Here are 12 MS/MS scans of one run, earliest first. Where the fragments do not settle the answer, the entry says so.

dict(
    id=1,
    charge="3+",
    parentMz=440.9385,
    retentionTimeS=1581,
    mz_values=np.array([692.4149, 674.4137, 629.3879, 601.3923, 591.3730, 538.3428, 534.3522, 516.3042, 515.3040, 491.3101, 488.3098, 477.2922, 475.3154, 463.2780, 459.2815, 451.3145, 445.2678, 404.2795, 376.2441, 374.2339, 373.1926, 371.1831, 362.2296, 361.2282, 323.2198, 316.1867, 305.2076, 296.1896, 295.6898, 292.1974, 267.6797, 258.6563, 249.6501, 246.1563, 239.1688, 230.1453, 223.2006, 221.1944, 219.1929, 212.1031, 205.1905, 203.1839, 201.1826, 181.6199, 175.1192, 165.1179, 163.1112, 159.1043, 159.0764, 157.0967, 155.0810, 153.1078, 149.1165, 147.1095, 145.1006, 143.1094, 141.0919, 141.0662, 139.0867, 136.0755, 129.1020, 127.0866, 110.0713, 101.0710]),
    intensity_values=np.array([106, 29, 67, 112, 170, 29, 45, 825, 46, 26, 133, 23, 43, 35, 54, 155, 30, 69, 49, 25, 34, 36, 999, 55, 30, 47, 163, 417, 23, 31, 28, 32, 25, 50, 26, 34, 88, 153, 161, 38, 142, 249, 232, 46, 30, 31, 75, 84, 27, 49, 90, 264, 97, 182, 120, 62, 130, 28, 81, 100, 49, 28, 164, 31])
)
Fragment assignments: y1 at 451.31, y2 at 534.35, y2(2+) at 267.68, y3 at 591.37, y3(2+) at 296.19, y4 at 692.41, b1 at 362.23, b2 at 459.28, b3 at 516.30, b4 at 629.39, y4-H2O at 674.41, a3 at 488.31, a4 at 601.39, internal-PG-CO at 127.09, internal-GT[Dehydrated] at 141.07, internal-PG at 155.08, internal-TG at 159.08, intact tag at 305.21
Suggested sequence: [iTRAQ8plex]-GPGITGT[Dehydrated]K[iTRAQ8plex], 0.90
Error: -6.5 ppm; Order taken from the database: none

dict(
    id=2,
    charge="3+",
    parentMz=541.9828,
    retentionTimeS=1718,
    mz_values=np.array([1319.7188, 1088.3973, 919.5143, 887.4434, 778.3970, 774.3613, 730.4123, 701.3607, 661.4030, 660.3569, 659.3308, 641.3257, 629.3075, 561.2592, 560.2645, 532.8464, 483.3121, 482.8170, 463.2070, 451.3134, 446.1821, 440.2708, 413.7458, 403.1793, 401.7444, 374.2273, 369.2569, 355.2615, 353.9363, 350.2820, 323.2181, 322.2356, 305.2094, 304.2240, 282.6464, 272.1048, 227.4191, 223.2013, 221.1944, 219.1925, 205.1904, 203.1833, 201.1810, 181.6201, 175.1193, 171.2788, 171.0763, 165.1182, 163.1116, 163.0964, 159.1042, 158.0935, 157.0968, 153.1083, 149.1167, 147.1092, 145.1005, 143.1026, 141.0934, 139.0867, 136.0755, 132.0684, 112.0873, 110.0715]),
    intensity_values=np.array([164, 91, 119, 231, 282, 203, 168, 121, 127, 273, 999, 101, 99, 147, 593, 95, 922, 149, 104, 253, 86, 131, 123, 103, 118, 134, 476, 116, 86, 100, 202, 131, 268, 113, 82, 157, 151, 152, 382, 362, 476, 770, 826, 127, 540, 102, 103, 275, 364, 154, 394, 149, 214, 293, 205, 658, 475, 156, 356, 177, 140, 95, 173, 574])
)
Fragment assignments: y1 at 175.12, y4 at 463.21, y5 at 560.26, y6 at 659.33, y7 at 774.36, y8 at 887.44, b1(2+) at 369.26, b3(2+) at 483.31, b4(2+) at 532.85, y1-NH3 at 158.09, y4-NH3 at 446.18, immonium R-NH3 at 112.09
Suggested sequence: [iTRAQ8plex]-K[iTRAQ8plex]LDVPC[Propionamide]GGR, 0.70

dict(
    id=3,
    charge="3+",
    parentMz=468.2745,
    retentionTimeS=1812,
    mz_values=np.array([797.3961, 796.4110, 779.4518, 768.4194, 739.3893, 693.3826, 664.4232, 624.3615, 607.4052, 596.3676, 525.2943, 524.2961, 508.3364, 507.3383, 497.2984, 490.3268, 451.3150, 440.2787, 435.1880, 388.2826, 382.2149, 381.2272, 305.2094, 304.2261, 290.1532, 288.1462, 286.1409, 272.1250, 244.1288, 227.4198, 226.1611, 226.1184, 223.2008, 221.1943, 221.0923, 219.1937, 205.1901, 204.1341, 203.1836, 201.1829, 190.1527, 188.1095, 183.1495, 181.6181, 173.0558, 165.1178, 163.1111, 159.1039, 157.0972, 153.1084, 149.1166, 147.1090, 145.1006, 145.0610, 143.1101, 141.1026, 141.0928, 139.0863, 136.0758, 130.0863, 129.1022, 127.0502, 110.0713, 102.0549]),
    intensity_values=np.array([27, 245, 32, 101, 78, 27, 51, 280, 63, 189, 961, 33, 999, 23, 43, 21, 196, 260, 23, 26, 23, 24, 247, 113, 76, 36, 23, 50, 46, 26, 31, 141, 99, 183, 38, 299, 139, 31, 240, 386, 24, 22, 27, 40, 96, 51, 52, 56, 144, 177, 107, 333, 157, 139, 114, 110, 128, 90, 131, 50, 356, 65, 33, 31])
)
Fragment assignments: y1 at 451.32, y1(2+) at 226.16, y2 at 508.34, y3 at 607.41, y4 at 664.42, y5 at 779.45, b2 at 525.29, b3 at 624.36, b4 at 739.39, b5 at 796.41, y2-H2O at 490.33, a1 at 440.28, a2 at 497.30, a3 at 596.37, a5 at 768.42, internal-GV-CO at 129.10, internal-N[Deamidated]G-CO at 145.06, internal-GV at 157.10, internal-N[Deamidated]G at 173.06, internal-GVN[Deamidated] at 272.13, immonium Y at 136.08, intact tag at 305.21
Suggested sequence: [iTRAQ8plex]-YGVN[Deamidated]GVGK[iTRAQ8plex], 0.99
Error: -4.3 ppm; Order taken from the database: Y1-G2

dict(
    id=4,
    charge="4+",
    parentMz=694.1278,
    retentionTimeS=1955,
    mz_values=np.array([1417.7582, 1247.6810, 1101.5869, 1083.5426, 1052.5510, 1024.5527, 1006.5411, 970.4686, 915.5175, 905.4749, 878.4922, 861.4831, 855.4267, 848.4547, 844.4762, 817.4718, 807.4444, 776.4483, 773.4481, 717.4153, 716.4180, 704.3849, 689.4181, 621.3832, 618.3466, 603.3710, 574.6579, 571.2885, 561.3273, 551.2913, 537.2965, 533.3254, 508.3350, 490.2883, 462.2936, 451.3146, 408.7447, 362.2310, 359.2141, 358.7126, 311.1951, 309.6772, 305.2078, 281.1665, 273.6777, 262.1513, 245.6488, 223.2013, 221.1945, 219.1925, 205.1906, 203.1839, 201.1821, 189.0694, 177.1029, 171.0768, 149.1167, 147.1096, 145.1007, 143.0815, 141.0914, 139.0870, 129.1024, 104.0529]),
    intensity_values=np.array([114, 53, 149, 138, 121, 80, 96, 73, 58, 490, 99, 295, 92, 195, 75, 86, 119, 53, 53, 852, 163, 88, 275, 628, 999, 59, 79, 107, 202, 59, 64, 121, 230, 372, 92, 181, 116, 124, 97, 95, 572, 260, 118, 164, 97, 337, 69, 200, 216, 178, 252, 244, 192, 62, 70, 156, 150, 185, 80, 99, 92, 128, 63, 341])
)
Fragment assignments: y1 at 451.31, y2 at 508.34, y3 at 621.38, y3(2+) at 311.20, y5 at 807.44, y6 at 878.49, y8 at 1006.54, y10(2+) at 776.45, y12(2+) at 861.48, y12(3+) at 574.66, b1 at 362.23, b2 at 490.29, b3 at 561.33, b4 at 618.35, b5 at 717.42, b6 at 848.45, b7 at 905.47, b8 at 1052.55, y3-H2O at 603.37, a2 at 462.29, a3 at 533.33, a5 at 689.42, a8 at 1024.55, internal-AA at 143.08, internal-P[Oxidation]G at 171.08, internal-MG at 189.07, internal-P[Oxidation]GP[Oxidation]K[iTRAQ8plex] at 716.42, internal-P[Oxidation]GP[Oxidation]K[iTRAQ8plex]GA at 844.48, immonium M at 104.05
Suggested sequence: [iTRAQ8plex]-GQAGVMGFP[Oxidation]GP[Oxidation]K[iTRAQ8plex]GAAGEP[Oxidation]GK[iTRAQ8plex], 0.75

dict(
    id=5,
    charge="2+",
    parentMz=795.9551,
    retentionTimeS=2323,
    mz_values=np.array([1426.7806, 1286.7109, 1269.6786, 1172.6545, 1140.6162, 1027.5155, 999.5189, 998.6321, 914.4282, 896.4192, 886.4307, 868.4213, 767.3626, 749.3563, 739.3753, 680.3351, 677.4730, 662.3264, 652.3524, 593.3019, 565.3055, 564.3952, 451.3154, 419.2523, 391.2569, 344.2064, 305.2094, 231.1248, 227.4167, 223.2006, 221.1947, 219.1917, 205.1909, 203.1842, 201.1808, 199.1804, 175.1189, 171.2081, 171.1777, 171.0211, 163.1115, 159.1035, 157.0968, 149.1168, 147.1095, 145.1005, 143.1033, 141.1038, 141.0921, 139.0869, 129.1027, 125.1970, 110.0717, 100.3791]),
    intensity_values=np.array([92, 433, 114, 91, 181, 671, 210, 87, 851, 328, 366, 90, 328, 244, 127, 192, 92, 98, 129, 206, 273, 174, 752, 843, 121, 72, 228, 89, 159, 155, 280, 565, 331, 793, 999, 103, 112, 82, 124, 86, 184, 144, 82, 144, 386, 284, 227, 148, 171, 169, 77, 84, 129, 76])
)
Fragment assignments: y1 at 451.32, y2 at 564.40, y3 at 677.47, y6 at 998.63, y7 at 1172.65, b1 at 419.25, b2 at 593.30, b3 at 680.34, b4 at 767.36, b5 at 914.43, b6 at 1027.52, b7 at 1140.62, b3-H2O at 662.33, b4-H2O at 749.36, b5-H2O at 896.42, a1 at 391.26, a2 at 565.31, a5 at 886.43, a6 at 999.52, intact tag at 305.21
Suggested sequence: [iTRAQ8plex]-NC[Propionamide]SSFLIK[iTRAQ8plex], 0.90
Error: -6.5 ppm; Order taken from the database: none

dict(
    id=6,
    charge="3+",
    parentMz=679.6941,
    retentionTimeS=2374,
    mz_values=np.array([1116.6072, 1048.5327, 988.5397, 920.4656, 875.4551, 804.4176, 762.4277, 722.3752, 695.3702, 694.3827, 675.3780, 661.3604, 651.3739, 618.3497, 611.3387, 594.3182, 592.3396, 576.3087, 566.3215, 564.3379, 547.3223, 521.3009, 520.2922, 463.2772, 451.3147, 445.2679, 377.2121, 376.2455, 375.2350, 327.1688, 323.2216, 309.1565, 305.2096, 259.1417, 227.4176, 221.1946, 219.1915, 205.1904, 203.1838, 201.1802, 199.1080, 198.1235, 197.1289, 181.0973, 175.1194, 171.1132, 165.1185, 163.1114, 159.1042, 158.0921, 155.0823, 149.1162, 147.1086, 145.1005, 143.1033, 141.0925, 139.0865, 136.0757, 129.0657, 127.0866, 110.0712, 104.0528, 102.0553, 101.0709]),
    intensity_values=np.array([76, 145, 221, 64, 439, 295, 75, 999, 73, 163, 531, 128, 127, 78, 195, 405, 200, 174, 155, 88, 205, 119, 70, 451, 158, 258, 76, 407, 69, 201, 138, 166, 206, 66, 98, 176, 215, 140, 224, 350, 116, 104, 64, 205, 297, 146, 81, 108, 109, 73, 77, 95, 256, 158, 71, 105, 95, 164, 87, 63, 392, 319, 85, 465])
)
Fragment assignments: y1 at 175.12, y3 at 377.21, y5 at 547.32, y6 at 618.35, y7 at 675.38, y8 at 804.42, y9 at 875.46, y10 at 988.54, y11 at 1116.61, b1 at 376.25, b2 at 463.28, b3 at 594.32, b4 at 722.38, b6 at 920.47, b7 at 1048.53, y1-NH3 at 158.09, y2-NH3 at 259.14, b2-H2O at 445.27, b3-H2O at 576.31, a3 at 566.32, a4 at 694.38, internal-GA at 129.07, internal-GI at 171.11, internal-PT-H2O at 181.10, internal-PT at 199.11, immonium Q at 101.07, immonium E at 102.06, immonium M at 104.05, intact tag at 305.21
Suggested sequence: [iTRAQ8plex]-ASMQPTQIAEGAGITTR as its M+1 isotope, 0.99
Order taken from the database: P5-T6, G13-I14

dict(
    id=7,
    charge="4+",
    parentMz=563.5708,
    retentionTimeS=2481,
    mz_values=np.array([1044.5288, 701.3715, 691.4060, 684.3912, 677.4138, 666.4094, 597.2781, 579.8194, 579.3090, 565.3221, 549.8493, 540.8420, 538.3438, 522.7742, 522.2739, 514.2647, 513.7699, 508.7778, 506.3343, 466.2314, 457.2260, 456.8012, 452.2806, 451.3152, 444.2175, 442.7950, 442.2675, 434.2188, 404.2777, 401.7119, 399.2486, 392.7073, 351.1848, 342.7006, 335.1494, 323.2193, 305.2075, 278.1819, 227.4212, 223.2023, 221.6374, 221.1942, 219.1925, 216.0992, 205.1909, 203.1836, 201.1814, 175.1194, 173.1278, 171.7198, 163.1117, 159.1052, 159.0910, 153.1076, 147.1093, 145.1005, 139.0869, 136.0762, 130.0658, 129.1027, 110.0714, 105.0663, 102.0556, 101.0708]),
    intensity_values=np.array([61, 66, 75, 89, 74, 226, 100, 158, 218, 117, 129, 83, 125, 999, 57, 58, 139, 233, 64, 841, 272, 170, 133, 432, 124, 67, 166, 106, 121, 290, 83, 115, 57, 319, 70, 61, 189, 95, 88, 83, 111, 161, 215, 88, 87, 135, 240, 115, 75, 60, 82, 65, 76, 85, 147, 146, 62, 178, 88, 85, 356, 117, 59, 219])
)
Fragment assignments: y1 at 451.32, y3 at 666.41, b1 at 404.28, b3 at 701.37, b3(2+) at 351.18, b4(2+) at 401.71, b5(2+) at 466.23, b6 at 1044.53, b6(2+) at 522.77, b7(2+) at 579.31, b4-H2O(2+) at 392.71, b5-H2O(2+) at 457.23, b6-H2O(2+) at 513.77, immonium Q at 101.07, immonium E at 102.06, immonium H at 110.07
Suggested sequence: [iTRAQ8plex]-VC[Carbamidomethyl]HTELLLSQVSQK[iTRAQ8plex] as its M+1 isotope, 0.90; alternatively [iTRAQ8plex]-VC[Carbamidomethyl]HTELLLSQ[Deamidated]VSQK[iTRAQ8plex], 0.05
Deamidation and a 13C precursor both add about 1 Da.
Order taken from the database: C2-H3, L8-V11, S12-Q13

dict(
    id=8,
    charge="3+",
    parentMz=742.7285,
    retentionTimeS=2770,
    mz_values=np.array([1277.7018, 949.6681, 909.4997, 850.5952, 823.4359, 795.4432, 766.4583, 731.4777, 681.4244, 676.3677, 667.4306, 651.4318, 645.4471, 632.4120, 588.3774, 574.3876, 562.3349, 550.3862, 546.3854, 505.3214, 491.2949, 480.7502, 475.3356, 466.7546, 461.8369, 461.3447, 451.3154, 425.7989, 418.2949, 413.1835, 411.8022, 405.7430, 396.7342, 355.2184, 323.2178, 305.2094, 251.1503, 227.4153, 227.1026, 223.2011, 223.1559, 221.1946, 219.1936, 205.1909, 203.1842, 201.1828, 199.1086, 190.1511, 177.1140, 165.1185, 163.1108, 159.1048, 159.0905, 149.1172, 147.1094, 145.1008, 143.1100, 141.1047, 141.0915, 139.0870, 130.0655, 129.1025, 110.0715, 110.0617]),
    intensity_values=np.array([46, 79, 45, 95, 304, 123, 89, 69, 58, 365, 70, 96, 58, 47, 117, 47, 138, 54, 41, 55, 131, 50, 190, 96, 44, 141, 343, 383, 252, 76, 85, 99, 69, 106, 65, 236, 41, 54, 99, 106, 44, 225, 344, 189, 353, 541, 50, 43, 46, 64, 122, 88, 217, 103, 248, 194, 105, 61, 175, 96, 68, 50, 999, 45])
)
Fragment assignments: y1 at 451.32, y5 at 909.50, b3 at 676.37, b4 at 823.44, b5(2+) at 480.75, a4 at 795.44, immonium H at 110.07, immonium W at 159.09, intact tag at 305.21
Suggested sequence: [iTRAQ8plex]-WANFHLENSGWQK[iTRAQ8plex] as its M+1 isotope, 0.98
Taxon: Capra hircus; Order taken from the database: W1-N3, L6-N8, S9-Q12

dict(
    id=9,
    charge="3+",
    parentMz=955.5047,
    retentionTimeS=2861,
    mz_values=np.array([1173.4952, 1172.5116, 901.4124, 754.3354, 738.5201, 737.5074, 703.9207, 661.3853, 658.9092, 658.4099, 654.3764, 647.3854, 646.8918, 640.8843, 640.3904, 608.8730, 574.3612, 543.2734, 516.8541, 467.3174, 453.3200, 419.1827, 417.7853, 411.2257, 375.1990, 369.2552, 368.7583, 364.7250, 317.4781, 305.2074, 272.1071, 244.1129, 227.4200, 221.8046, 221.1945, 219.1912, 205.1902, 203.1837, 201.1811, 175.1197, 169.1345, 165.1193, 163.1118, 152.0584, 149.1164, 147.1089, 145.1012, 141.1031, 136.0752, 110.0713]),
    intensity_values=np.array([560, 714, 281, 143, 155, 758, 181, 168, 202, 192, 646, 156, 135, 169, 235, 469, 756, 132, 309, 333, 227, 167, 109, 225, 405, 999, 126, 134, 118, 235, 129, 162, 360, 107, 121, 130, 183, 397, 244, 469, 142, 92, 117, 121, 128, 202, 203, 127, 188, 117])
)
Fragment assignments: y1 at 175.12, y3 at 375.20, y6 at 754.34, y7 at 901.41, b1 at 737.51, b1(2+) at 369.26, b2(2+) at 417.79, b3(2+) at 467.32, b4(2+) at 516.85, b5(2+) at 574.36, b6(2+) at 654.38, b7(2+) at 703.92, internal-PVVD at 411.23, immonium Y at 136.08
Suggested sequence: [iTRAQ8plex]-K[iTRAQ8plex]PVVDC[Carbamidomethyl]VISVPC[Carbamidomethyl]FYTDAER as its M+1 isotope, 0.99
Taxon: Capra hircus; Order taken from the database: I8-C12, Y14-D16, A17-E18

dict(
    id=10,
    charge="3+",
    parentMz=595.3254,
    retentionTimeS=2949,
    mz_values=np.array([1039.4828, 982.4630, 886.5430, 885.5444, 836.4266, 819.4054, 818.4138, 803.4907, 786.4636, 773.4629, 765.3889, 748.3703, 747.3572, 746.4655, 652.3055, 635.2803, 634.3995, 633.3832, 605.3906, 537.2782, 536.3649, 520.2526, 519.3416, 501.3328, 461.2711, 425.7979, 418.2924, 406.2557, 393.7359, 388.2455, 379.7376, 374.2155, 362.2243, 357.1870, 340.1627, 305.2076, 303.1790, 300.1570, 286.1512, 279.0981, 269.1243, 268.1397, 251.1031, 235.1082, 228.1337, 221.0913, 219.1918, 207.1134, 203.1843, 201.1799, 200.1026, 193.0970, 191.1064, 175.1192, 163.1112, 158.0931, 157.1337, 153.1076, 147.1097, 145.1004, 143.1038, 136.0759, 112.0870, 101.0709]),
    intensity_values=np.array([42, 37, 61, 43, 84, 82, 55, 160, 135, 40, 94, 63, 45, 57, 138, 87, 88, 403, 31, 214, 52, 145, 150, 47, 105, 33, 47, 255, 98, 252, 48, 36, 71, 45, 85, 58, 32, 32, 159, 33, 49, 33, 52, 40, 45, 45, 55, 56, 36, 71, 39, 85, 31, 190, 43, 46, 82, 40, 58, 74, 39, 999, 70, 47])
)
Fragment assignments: none
Suggested sequence: unidentified

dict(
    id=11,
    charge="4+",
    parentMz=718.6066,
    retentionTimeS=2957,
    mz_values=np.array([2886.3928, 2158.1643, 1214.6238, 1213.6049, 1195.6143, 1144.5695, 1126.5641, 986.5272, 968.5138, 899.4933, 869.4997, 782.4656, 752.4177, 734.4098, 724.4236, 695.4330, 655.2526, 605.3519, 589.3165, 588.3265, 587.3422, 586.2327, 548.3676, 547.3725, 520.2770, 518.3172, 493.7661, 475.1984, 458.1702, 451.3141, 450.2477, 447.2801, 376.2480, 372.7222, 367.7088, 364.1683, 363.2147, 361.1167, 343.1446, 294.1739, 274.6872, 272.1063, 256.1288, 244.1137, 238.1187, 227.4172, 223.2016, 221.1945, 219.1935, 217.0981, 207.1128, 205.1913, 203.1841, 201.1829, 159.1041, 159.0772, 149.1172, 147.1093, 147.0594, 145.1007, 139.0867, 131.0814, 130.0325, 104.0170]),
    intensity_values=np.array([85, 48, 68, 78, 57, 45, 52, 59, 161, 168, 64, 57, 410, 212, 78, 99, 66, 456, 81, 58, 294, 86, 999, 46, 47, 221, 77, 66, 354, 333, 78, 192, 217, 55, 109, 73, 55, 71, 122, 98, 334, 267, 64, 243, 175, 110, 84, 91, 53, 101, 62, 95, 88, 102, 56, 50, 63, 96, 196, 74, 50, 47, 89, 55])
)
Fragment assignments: y1 at 451.31, y2 at 548.37, y2(2+) at 274.69, y3 at 695.43, y4 at 782.47, y5 at 869.50, b1 at 376.25, b2 at 447.28, b3 at 518.32
Suggested sequence: [iTRAQ8plex]-AAANFFSASC[Carbamidomethyl]VPC[Carbamidomethyl]ADQSSFPK[iTRAQ8plex] as its M+1 isotope, 0.85
Taxon: Bos taurus; Order taken from the database: N4-Q16

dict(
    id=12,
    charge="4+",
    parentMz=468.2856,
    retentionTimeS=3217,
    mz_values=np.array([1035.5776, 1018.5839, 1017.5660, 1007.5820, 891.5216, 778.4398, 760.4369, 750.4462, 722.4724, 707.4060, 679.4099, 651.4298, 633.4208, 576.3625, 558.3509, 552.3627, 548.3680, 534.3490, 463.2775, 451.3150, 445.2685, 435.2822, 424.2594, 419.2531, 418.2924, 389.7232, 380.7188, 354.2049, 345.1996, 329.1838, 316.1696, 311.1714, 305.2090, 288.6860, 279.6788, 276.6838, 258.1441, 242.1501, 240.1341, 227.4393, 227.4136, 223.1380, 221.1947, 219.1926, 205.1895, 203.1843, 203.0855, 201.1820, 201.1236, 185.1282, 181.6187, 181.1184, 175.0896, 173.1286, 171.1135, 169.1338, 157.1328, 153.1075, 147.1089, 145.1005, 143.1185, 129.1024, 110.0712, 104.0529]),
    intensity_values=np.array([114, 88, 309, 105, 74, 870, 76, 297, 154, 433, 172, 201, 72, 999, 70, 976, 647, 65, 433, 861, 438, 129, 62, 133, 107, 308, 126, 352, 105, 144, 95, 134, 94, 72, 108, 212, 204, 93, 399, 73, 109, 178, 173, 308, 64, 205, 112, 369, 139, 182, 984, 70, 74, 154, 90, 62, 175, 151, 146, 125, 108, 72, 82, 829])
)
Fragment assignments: none
Suggested sequence: no peptide assigned

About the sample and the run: The sample derives from Capra hircus. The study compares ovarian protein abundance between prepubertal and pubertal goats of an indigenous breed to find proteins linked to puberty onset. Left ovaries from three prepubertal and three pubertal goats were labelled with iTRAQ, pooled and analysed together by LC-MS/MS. Experimental condition: strain: Anhui white goat; material: ovary; itraq mix: prepubertal and pubertal ovaries. The proteins underwent trypsin digestion. Data were collected on Q Exactive HF.